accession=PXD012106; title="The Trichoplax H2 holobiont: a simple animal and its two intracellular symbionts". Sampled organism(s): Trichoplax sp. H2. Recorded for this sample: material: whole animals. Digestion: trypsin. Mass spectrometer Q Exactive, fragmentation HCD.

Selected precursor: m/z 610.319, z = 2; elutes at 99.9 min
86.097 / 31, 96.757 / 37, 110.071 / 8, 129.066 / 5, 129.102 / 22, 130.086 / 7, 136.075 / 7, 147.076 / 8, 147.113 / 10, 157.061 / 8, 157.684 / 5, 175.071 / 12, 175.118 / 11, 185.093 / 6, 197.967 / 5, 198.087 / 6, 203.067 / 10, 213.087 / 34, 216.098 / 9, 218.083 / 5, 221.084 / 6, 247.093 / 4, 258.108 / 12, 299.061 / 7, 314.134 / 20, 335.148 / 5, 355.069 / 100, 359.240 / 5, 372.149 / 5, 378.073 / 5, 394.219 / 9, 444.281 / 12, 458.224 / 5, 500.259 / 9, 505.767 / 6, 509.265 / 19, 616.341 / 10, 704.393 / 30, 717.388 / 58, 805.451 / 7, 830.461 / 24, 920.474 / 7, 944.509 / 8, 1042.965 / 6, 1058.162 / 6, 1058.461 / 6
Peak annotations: Imm-L/I at 86.097, a2 at 147.076, b2-H2O at 157.061, b2 at 175.071, y1 at 175.118, b3-H2O at 258.108, y3 at 359.240, b4-H2O at 372.149, y5 at 616.341, y6 at 717.388, y8 at 944.509
First choice: SSTNLTQEIAR
Assignment confidence: 99%
Other candidates: n/a
Formula: C49H86N16O20; Backbone bonds with an ion: 6 of 10; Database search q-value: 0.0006; Protein: peptidylprolyl isomerase (TRIADDRAFT_53397, B3RP42); Location: 738-748; Precursor neutral mass: 1218.623 Da; Order not fixed by the main ion series: N4-L5, Q7-E8, I9-A10